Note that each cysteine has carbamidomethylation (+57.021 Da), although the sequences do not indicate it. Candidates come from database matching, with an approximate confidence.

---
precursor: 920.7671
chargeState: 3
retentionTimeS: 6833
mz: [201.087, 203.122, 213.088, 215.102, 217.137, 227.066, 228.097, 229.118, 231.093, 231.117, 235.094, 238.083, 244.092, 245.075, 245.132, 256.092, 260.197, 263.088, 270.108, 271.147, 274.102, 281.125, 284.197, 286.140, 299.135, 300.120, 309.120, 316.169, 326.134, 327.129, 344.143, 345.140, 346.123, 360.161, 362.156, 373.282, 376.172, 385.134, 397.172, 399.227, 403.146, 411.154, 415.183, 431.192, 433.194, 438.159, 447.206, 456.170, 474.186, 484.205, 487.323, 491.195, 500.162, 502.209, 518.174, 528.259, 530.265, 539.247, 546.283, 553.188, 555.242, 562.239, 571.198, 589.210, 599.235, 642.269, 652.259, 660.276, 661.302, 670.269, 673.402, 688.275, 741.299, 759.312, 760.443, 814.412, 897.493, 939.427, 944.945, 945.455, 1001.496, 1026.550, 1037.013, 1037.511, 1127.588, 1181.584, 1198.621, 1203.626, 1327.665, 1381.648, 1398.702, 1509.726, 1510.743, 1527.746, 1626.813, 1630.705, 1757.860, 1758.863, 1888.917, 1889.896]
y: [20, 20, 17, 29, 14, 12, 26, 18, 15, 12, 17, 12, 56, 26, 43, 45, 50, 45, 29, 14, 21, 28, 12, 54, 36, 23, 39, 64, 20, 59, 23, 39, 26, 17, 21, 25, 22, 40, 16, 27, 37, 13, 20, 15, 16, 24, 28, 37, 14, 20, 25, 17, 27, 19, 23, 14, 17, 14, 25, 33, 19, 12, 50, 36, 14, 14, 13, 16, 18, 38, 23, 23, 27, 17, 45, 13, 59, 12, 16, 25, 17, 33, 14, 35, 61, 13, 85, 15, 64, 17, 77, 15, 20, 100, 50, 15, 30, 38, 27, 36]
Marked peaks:
ion	m/z
y2 +IK	260.197
y3 +L	373.282
y4 +N	487.323
y5 +W	673.402
y6 +S	760.443
y7 +H	897.493
y9 +TE	1127.588
y10 +A	1198.621
y11 +E	1327.665
y12 +A	1398.702
y13 +E	1527.746
y14 +V	1626.813
y15 +M	1757.860
y16(2+) +M	944.945
y17(2+) +I	1001.496
y18(2+) +A	1037.013
b3 +ADG	244.092
b4 +T	345.140
b5 +E	474.186
b6 +D	589.210
b7 +V	688.275
b8 +A	759.312
y10-NH3	1181.584
y13-H2O	1509.726
b4-H2O	327.129
b5-H2O	456.170
b6-H2O	571.198
b7-H2O	670.269
b8-H2O	741.299
EA internal	201.087
MV-CO internal	203.122
DV internal	215.102
IM-CO internal	217.137
ED-H2O internal	227.066
VE internal	229.118
MV internal	231.117
MM-CO internal	235.094
ED internal	245.075
IM internal	245.132
DGT-H2O internal	256.092
MM internal	263.088
DGT internal	274.102
VAI internal	284.197
DVA internal	286.140
AIM internal	316.169
EDV-H2O internal	326.134
EDV internal	344.143
TED internal	346.123
MVE internal	360.161
MMV internal	362.156
IMM internal	376.172
DGTE internal	403.146
EDVA internal	415.183
AIMM internal	447.206
y16(2+)+i	945.455
y15+i	1758.863
Best candidate: ADGTEDVAIMMVEAEATEHSWNLIK - 99%
Chemical formula: C118H186N30O42S2
Calculated monoisotopic mass: 2759.2782 Da
Share of listed intensity explained: 67%
Bonds covered: 20 of 24
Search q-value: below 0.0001
Measured neutral mass: 2759.279 Da

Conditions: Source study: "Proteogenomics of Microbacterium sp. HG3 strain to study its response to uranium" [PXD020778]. Biological source: Microbacterium sp. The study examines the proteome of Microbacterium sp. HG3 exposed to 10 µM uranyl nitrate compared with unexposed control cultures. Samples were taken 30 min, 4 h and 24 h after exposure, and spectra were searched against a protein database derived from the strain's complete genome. Recorded for this sample: strain: HG3. Peptides were produced with trypsin as the protease. The peptides were measured on Q Exactive HF.